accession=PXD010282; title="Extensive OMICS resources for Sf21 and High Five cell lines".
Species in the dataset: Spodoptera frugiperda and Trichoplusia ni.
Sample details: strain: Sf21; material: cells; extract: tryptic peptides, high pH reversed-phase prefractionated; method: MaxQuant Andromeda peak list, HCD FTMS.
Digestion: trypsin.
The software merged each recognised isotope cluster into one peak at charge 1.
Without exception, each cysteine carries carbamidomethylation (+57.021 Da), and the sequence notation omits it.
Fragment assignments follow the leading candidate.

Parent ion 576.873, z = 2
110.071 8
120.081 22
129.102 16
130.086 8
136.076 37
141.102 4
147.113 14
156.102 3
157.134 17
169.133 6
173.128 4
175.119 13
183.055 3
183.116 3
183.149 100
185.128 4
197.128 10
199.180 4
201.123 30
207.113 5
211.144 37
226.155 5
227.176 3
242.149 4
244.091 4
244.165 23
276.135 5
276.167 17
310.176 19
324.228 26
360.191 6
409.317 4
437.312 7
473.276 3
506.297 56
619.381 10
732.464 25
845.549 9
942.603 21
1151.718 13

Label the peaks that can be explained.
129.102 -> y1-18, 130.086 -> y1-17, 136.076 -> immonium Y, 147.113 -> y1, 169.133 -> int. PV-28, 183.149 -> a2, 197.128 -> int. PV, 199.180 -> int. IL-28, 211.144 -> b2, 227.176 -> int. IL, 310.176 -> y2, 324.228 -> int. LPI, 360.191 -> int. PVY, 437.312 -> int. LPIL, 473.276 -> int. LPVY, 506.297 -> y4, 619.381 -> y5, 732.464 -> y6, 845.549 -> y7, 942.603 -> y8

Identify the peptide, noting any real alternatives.
  PLPILLPVYK [99%]

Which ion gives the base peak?
The signal at m/z 183.149 corresponds to a2, namely the first 2 residues (PL), charge 1+, minus CO.